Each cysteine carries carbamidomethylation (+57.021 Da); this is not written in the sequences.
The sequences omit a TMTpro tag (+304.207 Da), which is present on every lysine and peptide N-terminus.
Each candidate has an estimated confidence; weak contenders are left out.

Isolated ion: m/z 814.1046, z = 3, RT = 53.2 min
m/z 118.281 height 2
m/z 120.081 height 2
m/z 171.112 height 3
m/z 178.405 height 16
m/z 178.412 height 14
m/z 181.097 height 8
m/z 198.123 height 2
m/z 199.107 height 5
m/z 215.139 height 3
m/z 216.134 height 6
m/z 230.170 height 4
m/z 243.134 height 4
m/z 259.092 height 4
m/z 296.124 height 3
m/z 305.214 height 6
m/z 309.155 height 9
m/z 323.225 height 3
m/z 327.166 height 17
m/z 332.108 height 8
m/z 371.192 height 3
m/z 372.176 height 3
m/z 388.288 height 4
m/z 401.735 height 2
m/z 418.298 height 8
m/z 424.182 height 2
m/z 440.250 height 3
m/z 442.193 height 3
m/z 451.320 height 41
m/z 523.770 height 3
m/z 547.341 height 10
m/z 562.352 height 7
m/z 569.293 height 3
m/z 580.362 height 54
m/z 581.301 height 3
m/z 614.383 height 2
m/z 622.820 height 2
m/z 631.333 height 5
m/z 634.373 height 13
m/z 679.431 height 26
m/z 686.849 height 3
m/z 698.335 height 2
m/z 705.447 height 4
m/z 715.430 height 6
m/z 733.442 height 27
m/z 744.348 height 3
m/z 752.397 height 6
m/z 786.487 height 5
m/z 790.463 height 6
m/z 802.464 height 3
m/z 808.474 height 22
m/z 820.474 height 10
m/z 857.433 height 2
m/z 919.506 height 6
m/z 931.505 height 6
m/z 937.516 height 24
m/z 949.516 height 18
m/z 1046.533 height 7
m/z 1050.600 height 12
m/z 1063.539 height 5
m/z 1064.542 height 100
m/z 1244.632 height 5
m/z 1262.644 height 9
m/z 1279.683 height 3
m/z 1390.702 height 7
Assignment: LESVSEDPTQLEEVEK
Certainty: very high
Modifications: only the fixed ones
Molecular formula: C93[13C]14H176N20[15N]4O39
Theoretical neutral mass: 2439.2878 Da
Bonds covered: 14 of 15
From protein: N-terminal kinase-like protein (SCYL1, Q96KG9)
Residues: 537-552
Protein's organism: Homo sapiens
Precursor neutral mass: 2439.292 Da
Fragment annotation:
m/z 118.281 height 2 label ?
m/z 120.081 height 2 label ?
m/z 171.112 height 3 label internal-PT-CO
m/z 178.405 height 16 label ?
m/z 178.412 height 14 label ?
m/z 181.097 height 8 label internal-PT-H2O
m/z 198.123 height 2 label ?
m/z 199.107 height 5 label internal-PT
m/z 215.139 height 3 label internal-LE-CO
m/z 216.134 height 6 label ?
m/z 230.170 height 4 label ?
m/z 243.134 height 4 label internal-LE
m/z 259.092 height 4 label internal-EE
m/z 296.124 height 3 label ?
m/z 305.214 height 6 label whole tag
m/z 309.155 height 9 label internal-PTQ-H2O
m/z 323.225 height 3 label ?
m/z 327.166 height 17 label internal-PTQ
m/z 332.108 height 8 label internal-SED
m/z 371.192 height 3 label internal-QLE
m/z 372.176 height 3 label internal-LEE
m/z 388.288 height 4 label ?
m/z 401.735 height 2 label ?
m/z 418.298 height 8 label b1
m/z 424.182 height 2 label ?
m/z 440.250 height 3 label internal-PTQL
m/z 442.193 height 3 label internal-DPTQ
m/z 451.320 height 41 label y1
m/z 523.770 height 3 label ?
m/z 547.341 height 10 label b2
m/z 562.352 height 7 label y2-H2O
m/z 569.293 height 3 label internal-PTQLE
m/z 580.362 height 54 label y2
m/z 581.301 height 3 label ?
m/z 614.383 height 2 label ?
m/z 622.820 height 2 label ?
m/z 631.333 height 5 label ?
m/z 634.373 height 13 label b3
m/z 679.431 height 26 label y3
m/z 686.849 height 3 label ?
m/z 698.335 height 2 label internal-PTQLEE
m/z 705.447 height 4 label a4
m/z 715.430 height 6 label b4-H2O
m/z 733.442 height 27 label b4
m/z 744.348 height 3 label ?
m/z 752.397 height 6 label ?
m/z 786.487 height 5 label ?
m/z 790.463 height 6 label y4-H2O
m/z 802.464 height 3 label b5-H2O
m/z 808.474 height 22 label y4
m/z 820.474 height 10 label b5
m/z 857.433 height 2 label ?
m/z 919.506 height 6 label y5-H2O
m/z 931.505 height 6 label b6-H2O
m/z 937.516 height 24 label y5
m/z 949.516 height 18 label b6
m/z 1046.533 height 7 label b7-H2O
m/z 1050.600 height 12 label y6
m/z 1063.539 height 5 label ?
m/z 1064.542 height 100 label b7
m/z 1244.632 height 5 label b9-H2O
m/z 1262.644 height 9 label b9
m/z 1279.683 height 3 label ?
m/z 1390.702 height 7 label b10

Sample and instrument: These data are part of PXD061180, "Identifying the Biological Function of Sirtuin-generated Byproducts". Species: Homo sapiens. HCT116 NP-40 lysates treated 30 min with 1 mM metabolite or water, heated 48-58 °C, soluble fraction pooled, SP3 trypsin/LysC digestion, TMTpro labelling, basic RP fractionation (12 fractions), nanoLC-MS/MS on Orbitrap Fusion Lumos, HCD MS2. Experimental condition: strain: HCT116; material: cell lysate; extract: soluble fraction after 48-58 °C heat gradient; multiplexed treatments: water control, O-acetyl-ADP-ribose, ADP-ribose, nicotinamide, NAD, AMP (1 mM each). enzyme=trypsin. Spectra from Orbitrap Fusion Lumos, fragmentation method HCD.